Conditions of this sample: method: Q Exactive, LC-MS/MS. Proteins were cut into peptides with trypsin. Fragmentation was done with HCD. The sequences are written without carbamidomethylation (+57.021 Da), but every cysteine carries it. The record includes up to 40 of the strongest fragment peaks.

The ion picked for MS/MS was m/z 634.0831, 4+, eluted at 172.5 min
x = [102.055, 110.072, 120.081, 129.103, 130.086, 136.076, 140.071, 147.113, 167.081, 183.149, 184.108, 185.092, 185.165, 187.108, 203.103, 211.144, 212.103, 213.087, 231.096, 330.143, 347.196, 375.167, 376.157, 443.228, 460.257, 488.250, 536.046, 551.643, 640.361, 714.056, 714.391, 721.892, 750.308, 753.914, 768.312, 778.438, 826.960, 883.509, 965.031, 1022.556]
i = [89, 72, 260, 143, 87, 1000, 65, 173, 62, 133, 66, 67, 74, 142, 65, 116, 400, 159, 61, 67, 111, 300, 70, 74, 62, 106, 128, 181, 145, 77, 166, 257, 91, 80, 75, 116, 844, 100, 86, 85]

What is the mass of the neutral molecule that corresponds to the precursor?
Computed: 2532.303 Da. Method: (m/z − 1.00728) × 4.

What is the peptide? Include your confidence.
ETYPNYLPLYVARLHQLDAEK
Chance of being right: 99%
Other contenders: none close

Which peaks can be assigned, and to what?
- a1, 102.055
- H immonium, 110.072
- y1-18, 129.103
- y1-17, 130.086
- Y immonium, 136.076
- y1, 147.113
- LP-28 internal, 183.149
- PN-28 internal, 184.108
- a2, 203.103
- LP internal, 211.144
- PN internal, 212.103
- b2-18, 213.087
- b2, 231.096
- y3, 347.196
- YPN internal, 375.167
- b3-18, 376.157
- PNYL internal, 488.250
- y14^3, 551.643
- y11^2, 640.361
- y18^3, 714.056
- y18^3 isotope, 714.391
- y12^2, 721.892
- b6-18, 750.308
- b6, 768.312
- y13^2, 778.438
- y14^2, 826.960
- y15^2, 883.509
- y16^2, 965.031

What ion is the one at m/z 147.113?
m/z 147.113, ion y1, the last residue (K), charge 1+.

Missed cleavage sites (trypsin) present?
The enzyme failed to cut after R13, giving a count of 1.